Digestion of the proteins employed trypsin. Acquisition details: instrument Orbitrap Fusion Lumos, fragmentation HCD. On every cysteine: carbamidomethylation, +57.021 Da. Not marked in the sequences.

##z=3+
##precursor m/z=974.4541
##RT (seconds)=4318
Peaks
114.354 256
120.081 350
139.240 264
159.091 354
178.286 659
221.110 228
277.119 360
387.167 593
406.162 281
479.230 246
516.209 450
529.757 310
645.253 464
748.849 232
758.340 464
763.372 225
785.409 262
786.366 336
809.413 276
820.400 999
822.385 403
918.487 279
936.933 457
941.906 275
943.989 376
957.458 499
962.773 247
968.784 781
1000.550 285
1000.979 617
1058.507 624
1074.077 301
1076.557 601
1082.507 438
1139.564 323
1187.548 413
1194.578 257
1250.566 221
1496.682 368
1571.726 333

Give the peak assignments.
763.372 = y6; 820.400 = y7 +G; 957.458 = y8 +H; 479.230 = y8^2; 1058.507 = y9 +T; 529.757 = y9^2; 1187.548 = y10 +E; 1571.726 = y13 +PTW; 786.366 = y13^2; 936.933 = y16^2 +TEA; 1000.979 = y17^2 +K; 1082.507 = y18^2 +Y; 387.167 = b3 +(-17.03)-QQF; 516.209 = b4 +E; 645.253 = b5 +E; 758.340 = b6 +L; 1194.578 = y20-18^2; 1250.566 = b21-17^2; 968.784 = precursor-17^3; 277.119 = int. FE; 406.162 = int. FEE; 120.081 = F immonium; 159.091 = W immonium

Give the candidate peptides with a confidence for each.
(-17.03)-QQFEELYKTEAPTWETHGNLMTER, 0.99

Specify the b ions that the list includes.
b3, b4, b5 and b6.

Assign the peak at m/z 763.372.
At m/z 763.372: y6, corresponding to the last 6 residues (NLMTER), charge 1+.

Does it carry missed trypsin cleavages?
1 found, after K8.